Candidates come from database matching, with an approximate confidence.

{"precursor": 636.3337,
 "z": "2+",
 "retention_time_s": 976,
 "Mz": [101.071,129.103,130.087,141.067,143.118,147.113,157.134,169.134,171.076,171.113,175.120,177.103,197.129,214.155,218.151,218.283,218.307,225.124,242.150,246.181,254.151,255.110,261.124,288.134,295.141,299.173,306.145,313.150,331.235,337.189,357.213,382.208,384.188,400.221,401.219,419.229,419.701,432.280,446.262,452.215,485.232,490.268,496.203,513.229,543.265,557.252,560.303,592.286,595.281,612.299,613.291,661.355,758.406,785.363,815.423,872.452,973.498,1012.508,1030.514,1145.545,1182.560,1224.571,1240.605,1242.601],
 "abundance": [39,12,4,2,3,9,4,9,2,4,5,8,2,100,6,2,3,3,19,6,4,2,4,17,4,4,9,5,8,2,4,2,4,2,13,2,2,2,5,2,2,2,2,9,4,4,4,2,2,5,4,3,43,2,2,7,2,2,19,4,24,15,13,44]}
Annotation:
- 101.071: a1
- 129.103: y1-H2O
- 130.087: y1-NH3
- 143.118: int(LG-CO)
- 147.113: y1
- 171.113: int(LG)
- 214.155: a2
- 242.150: b2
- 246.181: y2
- 295.141: int(TNP-H2O)
- 299.173: b3
- 313.150: int(TNP)
- 357.213: y3-H2O
- 382.208: b4-H2O
- 384.188: int(PTNA)
- 400.221: b4
- 446.262: y4
- 513.229: int(PTNAE)
- 560.303: y5
- 612.299: int(PTNAEV)
- 661.355: y6
- 758.406: y7
- 872.452: y8
- 973.498: y9
- 1012.508: y10-H2O
- 1030.514: y10
Candidate: [Carbamidomethyl]-ALGTNPTNAEVK - medium

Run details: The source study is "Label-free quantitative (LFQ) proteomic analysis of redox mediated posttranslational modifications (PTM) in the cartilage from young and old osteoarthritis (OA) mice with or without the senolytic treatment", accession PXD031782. Species: Mus musculus. Digest: trypsin. Measured on Q Exactive HF.